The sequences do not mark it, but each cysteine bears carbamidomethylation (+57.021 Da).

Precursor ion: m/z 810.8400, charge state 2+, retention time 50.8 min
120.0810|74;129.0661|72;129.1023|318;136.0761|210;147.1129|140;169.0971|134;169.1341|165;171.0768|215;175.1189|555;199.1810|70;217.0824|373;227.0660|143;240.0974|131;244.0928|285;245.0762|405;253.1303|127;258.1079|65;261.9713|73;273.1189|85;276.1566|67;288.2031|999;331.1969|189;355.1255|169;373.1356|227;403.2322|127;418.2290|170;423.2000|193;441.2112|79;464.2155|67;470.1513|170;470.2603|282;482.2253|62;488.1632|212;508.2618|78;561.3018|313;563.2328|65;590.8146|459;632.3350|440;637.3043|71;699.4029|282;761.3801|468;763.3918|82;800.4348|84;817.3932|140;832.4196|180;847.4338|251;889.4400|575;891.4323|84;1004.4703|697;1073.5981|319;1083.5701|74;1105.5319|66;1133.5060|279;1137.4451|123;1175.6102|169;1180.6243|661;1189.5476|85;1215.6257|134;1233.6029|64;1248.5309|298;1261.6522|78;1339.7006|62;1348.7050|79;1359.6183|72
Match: DEQDEN[+0.9840]GAEASADLR
Probability: 99%
Not ruled out: none
Modified residues: deamidation on N6
Chemical formula: C62H97N19O32
Monoisotopic mass: 1619.6547 Da
Mass error: +6.6 ppm
Share of listed intensity explained: 53%
Bond coverage: 12 of 14
Protein match: Moesin (MSN, P26038)
Position in protein: 481-495
Organism: Homo sapiens
Precursor neutral mass: 1619.665 Da
Stretches of unproven order: D1-E2, S11-A12
Fragment matches: y1 at 175.1189, y2 at 288.2031, y3 at 403.2322, y5 at 561.3018, y6 at 632.3350, y7 at 761.3801, y8 at 832.4196, y9 at 889.4400, y10 at 1004.4703, y11 at 1133.5060, y12 at 1248.5309, b2 at 245.0762, b3 at 373.1356, b4 at 488.1632, b2-H2O at 227.0660, b3-H2O at 355.1255, b4-H2O at 470.1513, a2 at 217.0824, internal GA at 129.0661, internal EQ-H2O at 240.0974, internal QD at 244.0928, internal EQ at 258.1079

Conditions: Sample organism: Homo sapiens. Sample details: material: colon mucosa biopsy (sigmoid); clinical group: ulcerative colitis (non-inflamed tissue); method: nanoLC C18, Q Exactive Plus, positive DDA, label-free. Fragmentation used: HCD.